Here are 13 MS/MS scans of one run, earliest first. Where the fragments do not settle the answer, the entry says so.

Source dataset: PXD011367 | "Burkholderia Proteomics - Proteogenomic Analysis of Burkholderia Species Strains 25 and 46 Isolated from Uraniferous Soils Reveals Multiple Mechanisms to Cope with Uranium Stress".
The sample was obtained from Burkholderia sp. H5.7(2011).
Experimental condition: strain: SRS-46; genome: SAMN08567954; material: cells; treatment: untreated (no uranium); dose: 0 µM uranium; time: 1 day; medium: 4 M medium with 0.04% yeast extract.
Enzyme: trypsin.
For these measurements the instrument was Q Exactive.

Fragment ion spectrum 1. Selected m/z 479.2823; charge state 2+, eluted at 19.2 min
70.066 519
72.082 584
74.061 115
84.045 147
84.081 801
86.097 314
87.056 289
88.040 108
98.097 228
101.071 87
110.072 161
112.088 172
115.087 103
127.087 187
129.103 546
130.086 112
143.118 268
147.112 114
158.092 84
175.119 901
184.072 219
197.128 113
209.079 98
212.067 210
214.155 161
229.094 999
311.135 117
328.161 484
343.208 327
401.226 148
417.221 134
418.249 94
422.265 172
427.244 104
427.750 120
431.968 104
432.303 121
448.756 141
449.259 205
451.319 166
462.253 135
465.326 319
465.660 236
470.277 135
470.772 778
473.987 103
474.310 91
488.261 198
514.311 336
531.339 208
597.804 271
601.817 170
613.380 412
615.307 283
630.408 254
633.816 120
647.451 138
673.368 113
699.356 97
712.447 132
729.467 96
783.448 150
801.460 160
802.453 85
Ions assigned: [(175.119, "y1 +R"), (418.249, "y3 +SR"), (531.339, "y4 +L"), (630.408, "y5 +V"), (729.467, "y6 +V"), (422.265, "y7 2+ +N"), (229.094, "b2 +NN"), (328.161, "b3 +V"), (783.448, "b7"), (158.092, "y1-NH3"), (401.226, "y3-NH3"), (514.311, "y4-NH3"), (613.380, "y5-NH3"), (712.447, "y6-NH3"), (212.067, "b2-NH3"), (311.135, "b3-NH3"), (87.056, "a1"), (470.277, "p-H2O 2+"), (470.772, "p-NH3 2+"), (72.082, "imm V"), (86.097, "imm L/I"), (112.088, "imm R-NH3")]
Top hit: NNVVLSRR - 95%
Calculated monoisotopic mass: 956.5516 Da | Bond coverage: 6 of 7 | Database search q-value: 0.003

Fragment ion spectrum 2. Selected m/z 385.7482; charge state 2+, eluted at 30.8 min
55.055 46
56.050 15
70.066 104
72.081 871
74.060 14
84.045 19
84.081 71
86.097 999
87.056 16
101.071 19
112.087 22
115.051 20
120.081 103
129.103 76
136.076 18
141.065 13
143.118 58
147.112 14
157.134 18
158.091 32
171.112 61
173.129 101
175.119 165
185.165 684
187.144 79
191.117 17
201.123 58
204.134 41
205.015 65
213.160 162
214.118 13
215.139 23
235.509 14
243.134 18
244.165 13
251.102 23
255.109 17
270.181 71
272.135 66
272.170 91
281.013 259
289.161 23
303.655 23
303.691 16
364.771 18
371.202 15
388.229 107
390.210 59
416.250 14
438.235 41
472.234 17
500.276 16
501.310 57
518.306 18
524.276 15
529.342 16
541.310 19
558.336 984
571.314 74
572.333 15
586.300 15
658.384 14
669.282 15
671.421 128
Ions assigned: [(175.119, "y1 +R"), (388.229, "y4 +AAA"), (501.310, "y5 +I"), (558.336, "y6 +G"), (671.421, "y7 +L"), (213.160, "b2 +VL"), (270.181, "b3 +G"), (158.091, "y1-NH3"), (371.202, "y4-NH3"), (541.310, "y6-NH3"), (185.165, "a2"), (143.118, "int LG-CO"), (171.112, "int LG"), (214.118, "int AAA"), (72.081, "imm V"), (86.097, "imm L/I"), (112.087, "imm R-NH3")]
Top hit: VLGIAAAR - 80%

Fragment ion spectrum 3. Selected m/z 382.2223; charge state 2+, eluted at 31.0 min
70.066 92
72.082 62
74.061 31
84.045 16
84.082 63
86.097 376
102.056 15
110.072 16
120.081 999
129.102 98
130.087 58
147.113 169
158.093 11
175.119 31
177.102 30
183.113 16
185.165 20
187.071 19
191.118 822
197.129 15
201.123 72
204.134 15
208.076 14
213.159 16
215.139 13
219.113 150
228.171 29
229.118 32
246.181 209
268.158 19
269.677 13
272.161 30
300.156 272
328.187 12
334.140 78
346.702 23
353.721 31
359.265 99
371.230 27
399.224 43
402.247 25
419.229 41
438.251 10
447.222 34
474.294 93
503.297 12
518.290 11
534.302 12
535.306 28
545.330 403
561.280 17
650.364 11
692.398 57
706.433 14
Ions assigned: [(147.113, "y1 +K"), (246.181, "y2 +V"), (359.265, "y3 +I"), (474.294, "y4 +D"), (545.330, "y5 +A"), (692.398, "y6 +F"), (346.702, "y6 2+"), (219.113, "b2 +AF"), (129.102, "y1-H2O"), (130.087, "y1-NH3"), (228.171, "y2-H2O"), (191.118, "a2"), (185.165, "int IV-CO"), (187.071, "int AD"), (201.123, "int DI-CO"), (213.159, "int IV"), (229.118, "int DI"), (300.156, "int ADI"), (328.187, "int DIV"), (334.140, "int FAD"), (399.224, "int ADIV"), (447.222, "int FADI"), (72.082, "imm V"), (84.082, "imm K-NH3"), (86.097, "imm L/I"), (120.081, "imm F")]
Top hit: AFADIVK - 95%
Calculated monoisotopic mass: 762.4276 Da | Bond coverage: 6 of 6 | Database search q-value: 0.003

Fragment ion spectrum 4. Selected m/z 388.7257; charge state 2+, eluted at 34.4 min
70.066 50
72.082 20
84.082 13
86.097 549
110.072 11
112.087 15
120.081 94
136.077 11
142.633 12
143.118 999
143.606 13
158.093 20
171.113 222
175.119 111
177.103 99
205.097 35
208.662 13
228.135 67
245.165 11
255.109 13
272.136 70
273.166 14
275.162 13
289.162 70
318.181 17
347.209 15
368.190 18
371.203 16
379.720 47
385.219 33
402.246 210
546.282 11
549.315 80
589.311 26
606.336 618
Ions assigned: -
Top hit: unidentified

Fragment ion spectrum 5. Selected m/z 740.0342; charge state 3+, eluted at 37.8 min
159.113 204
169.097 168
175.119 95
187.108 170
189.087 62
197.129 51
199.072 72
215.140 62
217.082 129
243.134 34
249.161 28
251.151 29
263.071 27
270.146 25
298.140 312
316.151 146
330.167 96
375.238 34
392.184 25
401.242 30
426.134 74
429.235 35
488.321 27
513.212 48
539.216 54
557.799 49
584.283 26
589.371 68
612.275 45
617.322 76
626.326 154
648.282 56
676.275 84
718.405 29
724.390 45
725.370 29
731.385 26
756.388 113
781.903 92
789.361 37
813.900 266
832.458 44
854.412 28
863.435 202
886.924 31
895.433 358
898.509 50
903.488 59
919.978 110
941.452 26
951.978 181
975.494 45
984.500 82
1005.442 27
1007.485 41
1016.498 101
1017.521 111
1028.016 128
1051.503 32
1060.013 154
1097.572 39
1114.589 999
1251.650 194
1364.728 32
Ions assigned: [(175.119, "y1 +R"), (375.238, "y3 +TV"), (488.321, "y4 +L"), (589.371, "y5 +T"), (718.405, "y6 +E"), (832.458, "y7 +N"), (903.488, "y8 +A"), (1114.589, "y10 +PN"), (557.799, "y10 2+"), (1251.650, "y11 +H"), (626.326, "y11 2+"), (1364.728, "y12 +I"), (756.388, "y13 2+ +M(+15.99)"), (813.900, "y14 2+ +D"), (895.433, "y15 2+ +Y"), (951.978, "y16 2+ +L"), (1016.498, "y17 2+ +E"), (1060.013, "y18 2+ +S"), (187.108, "b2 +VS"), (316.151, "b3 +E"), (429.235, "b4 +L"), (1097.572, "y10-NH3"), (617.322, "y11-H2O 2+"), (724.390, "y13-CH4SO 2+"), (781.903, "y14-CH4SO 2+"), (863.435, "y15-CH4SO 2+"), (886.924, "y15-NH3 2+"), (919.978, "y16-CH4SO 2+"), (984.500, "y17-CH4SO 2+"), (1007.485, "y17-H2O 2+"), (1028.016, "y18-CH4SO 2+"), (1051.503, "y18-NH3 2+"), (169.097, "b2-H2O"), (298.140, "b3-H2O"), (159.113, "a2"), (401.242, "a4"), (189.087, "int SE-CO"), (197.129, "int TL-H2O"), (199.072, "int SE-H2O"), (215.140, "int TL"), (217.082, "int SE"), (243.134, "int EL"), (251.151, "int IH"), (263.071, "int DM(+15.99)"), (330.167, "int SEL"), (392.184, "int LYD"), (426.134, "int YDM(+15.99)"), (513.212, "int DM(+15.99)IH"), (539.216, "int LYDM(+15.99)")]
Top hit: VSELYDM(+15.99)IHPNANETLTVR - 99%
Calculated monoisotopic mass: 2217.0736 Da | Bond coverage: 16 of 18 | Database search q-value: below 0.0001

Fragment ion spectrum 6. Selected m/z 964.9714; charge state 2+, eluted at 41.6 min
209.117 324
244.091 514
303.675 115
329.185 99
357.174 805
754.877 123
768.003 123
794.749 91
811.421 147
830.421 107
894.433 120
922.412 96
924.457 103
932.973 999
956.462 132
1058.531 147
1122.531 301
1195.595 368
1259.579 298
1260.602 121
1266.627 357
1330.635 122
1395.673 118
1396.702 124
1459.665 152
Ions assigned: [(894.433, "y8"), (1122.531, "y10 +DI"), (1259.579, "y11 +H"), (1330.635, "y12 +A"), (1459.665, "y13 +E"), (244.091, "b2 +NE"), (357.174, "b3 +L"), (922.412, "b8"), (1058.531, "y10-CH4SO"), (1195.595, "y11-CH4SO"), (1266.627, "y12-CH4SO"), (1395.673, "y13-CH4SO"), (329.185, "a3"), (956.462, "p-NH3 2+")]
Top hit: NELLEAHDITETIGAM(+15.99)R - 90%
Calculated monoisotopic mass: 1927.9309 Da | Bond coverage: 8 of 16 | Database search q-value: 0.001

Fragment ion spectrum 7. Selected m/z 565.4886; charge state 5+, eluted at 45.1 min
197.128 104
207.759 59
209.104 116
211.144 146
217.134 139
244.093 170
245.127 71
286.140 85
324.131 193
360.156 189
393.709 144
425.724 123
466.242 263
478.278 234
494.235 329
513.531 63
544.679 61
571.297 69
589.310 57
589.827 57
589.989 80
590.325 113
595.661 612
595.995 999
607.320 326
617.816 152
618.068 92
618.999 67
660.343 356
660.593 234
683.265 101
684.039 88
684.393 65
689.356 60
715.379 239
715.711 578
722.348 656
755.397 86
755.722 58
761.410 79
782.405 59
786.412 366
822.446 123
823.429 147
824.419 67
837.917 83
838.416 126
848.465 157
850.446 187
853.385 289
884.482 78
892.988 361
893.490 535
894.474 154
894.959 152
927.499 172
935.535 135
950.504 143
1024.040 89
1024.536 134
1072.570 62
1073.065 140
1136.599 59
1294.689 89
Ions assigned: [(478.278, "y4"), (607.320, "y5 +E"), (722.348, "y6 +D"), (850.446, "y7 +K"), (425.724, "y7 2+"), (892.988, "y16 2+"), (595.661, "y16 3+"), (950.504, "y17 2+ +D"), (1024.040, "y18 2+ +F"), (1072.570, "y19 2+ +P"), (715.379, "y19 3+"), (244.093, "b3 +DAG"), (589.310, "y5-H2O"), (884.482, "y16-NH3 2+"), (286.140, "int GID"), (324.131, "int DAH"), (360.156, "int PFD"), (595.995, "y16 3+ isotope"), (715.711, "y19 3+ isotope"), (893.490, "y16 2+ isotope"), (1024.536, "y18 2+ isotope"), (1073.065, "y19 2+ isotope")]
Top hit: DAGIDAHPFDPAERPLASLKDEGFVR - 90%
Calculated monoisotopic mass: 2822.3988 Da | Bond coverage: 9 of 25 | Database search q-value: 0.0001

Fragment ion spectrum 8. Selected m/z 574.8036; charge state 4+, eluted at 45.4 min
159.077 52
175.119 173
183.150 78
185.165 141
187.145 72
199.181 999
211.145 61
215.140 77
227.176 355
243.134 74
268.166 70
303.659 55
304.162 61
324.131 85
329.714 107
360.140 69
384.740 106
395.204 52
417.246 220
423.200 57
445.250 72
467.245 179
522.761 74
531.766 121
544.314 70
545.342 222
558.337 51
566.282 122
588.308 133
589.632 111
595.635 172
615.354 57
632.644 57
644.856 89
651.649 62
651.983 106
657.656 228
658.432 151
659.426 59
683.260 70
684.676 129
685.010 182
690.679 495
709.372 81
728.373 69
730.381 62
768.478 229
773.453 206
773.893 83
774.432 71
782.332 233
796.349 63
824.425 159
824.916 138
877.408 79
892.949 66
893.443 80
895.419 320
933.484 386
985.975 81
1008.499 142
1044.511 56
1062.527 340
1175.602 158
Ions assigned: [(175.119, "y1 +R"), (304.162, "y2 +E"), (417.246, "y3 +L"), (545.342, "y4 +K"), (329.714, "y5 2+ +L"), (773.453, "y6 +D"), (933.484, "y7 +C(+57.02)"), (467.245, "y7 2+"), (1062.527, "y8 +E"), (531.766, "y8 2+"), (1175.602, "y9 +L"), (588.308, "y9 2+"), (644.856, "y10 2+ +I"), (709.372, "y11 2+ +E"), (773.893, "y12 2+ +E"), (824.425, "y13 2+ +T"), (892.949, "y14 2+ +H"), (595.635, "y14 3+"), (985.975, "y16 2+ +GE"), (657.656, "y16 3+"), (690.679, "y17 3+ +V"), (728.373, "y18 3+ +L"), (227.176, "b2 +LL"), (1008.499, "b9"), (1044.511, "y8-H2O"), (522.761, "y8-H2O 2+"), (199.181, "a2"), (215.140, "int EI-CO"), (243.134, "int EI"), (324.131, "int GEH"), (360.140, "int TEE"), (423.200, "int VGEH"), (893.443, "y14 2+ isotope")]
Top hit: LLVGEHTEEILEC(+57.02)DLKLER - 99%
Calculated monoisotopic mass: 2295.1780 Da | Bond coverage: 17 of 18 | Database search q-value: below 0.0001

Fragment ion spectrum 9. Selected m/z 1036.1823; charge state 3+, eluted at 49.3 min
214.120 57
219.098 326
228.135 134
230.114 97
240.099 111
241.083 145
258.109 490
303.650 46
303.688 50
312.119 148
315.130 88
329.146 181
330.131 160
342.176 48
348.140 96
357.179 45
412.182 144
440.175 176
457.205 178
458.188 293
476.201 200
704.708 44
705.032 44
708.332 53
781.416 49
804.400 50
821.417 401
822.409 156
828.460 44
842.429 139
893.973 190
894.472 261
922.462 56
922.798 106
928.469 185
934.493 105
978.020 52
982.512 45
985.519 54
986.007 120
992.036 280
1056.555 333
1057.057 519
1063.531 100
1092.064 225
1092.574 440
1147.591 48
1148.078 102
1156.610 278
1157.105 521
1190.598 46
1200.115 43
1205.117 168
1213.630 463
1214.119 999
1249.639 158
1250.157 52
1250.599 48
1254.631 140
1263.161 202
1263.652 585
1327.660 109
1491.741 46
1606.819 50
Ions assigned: -
Top hit: unassigned

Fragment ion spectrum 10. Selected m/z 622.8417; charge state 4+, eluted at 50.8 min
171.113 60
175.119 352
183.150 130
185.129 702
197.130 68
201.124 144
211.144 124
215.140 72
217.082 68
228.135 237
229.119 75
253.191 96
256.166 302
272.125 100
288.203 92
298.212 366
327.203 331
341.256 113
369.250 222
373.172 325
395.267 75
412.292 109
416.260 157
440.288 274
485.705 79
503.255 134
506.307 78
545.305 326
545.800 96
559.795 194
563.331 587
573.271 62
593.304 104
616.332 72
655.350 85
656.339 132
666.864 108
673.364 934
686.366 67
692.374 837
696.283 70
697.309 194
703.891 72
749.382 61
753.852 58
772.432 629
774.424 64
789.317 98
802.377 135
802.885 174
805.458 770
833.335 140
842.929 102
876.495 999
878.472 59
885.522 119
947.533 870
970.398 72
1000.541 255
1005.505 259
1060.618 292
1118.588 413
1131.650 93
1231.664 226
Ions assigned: [(175.119, "y1 +R"), (288.203, "y2 +I"), (416.260, "y3 +Q"), (545.305, "y4 +E"), (673.364, "y5 +Q"), (772.432, "y6 +V"), (885.522, "y7 +I"), (1000.541, "y8 +D"), (228.135, "b2 +VQ"), (327.203, "b3 +V"), (593.304, "b5 +EH"), (1005.505, "b9"), (503.255, "b9 2+"), (1118.588, "b10 +L"), (559.795, "b10 2+"), (1231.664, "b11 +I"), (616.332, "b11 2+"), (666.864, "b12 2+ +T"), (655.350, "y5-H2O"), (656.339, "y5-NH3"), (686.366, "b13-H2O 2+"), (272.125, "int GVD"), (373.172, "int TGVD")]
Top hit: VQVEHPVSELITGVDIVQEQIR - 98%
Calculated monoisotopic mass: 2487.3333 Da | Bond coverage: 15 of 21 | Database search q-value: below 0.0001

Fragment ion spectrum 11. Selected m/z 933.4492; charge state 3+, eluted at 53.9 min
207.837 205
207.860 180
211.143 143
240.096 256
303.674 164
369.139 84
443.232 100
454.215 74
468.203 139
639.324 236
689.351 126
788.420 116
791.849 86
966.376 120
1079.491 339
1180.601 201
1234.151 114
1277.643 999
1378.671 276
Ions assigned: [(689.351, "y6"), (788.420, "y7 +V"), (1180.601, "y11"), (1277.643, "y12 +P"), (639.324, "y12 2+"), (1378.671, "y13 +T"), (966.376, "b8"), (1079.491, "b9 +L"), (240.096, "b2-H2O"), (369.139, "b3-H2O"), (468.203, "b4-H2O"), (211.143, "int LP"), (443.232, "int PLMT")]
Top hit: EQEVYMGELPLMTPTGSFVINGTER - 45%; or EQEVYMGEIPLMTPTGSFVINGTER - 45%

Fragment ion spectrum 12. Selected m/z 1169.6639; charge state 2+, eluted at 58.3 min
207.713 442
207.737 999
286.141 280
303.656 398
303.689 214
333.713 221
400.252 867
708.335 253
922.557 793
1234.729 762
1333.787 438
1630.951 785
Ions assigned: [(400.252, "y4"), (922.557, "y9"), (1234.729, "y13"), (1333.787, "y14 +V"), (1630.951, "y17 +PTV"), (286.141, "b3 +DGL"), (708.335, "b6 +FQF")]
Top hit: DGLFQFPTVVGGVVPVINVPGVK - 60%

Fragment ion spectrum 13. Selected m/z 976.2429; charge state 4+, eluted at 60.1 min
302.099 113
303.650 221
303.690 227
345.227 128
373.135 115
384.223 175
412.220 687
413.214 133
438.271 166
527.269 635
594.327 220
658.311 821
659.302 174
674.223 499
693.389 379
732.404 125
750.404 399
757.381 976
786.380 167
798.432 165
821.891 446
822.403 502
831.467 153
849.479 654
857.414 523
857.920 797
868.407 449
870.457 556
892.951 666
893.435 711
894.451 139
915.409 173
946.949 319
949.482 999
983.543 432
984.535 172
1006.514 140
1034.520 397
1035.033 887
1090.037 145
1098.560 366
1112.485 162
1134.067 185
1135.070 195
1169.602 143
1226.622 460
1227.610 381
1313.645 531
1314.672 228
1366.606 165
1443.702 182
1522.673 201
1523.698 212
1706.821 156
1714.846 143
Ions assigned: -
Top hit: unknown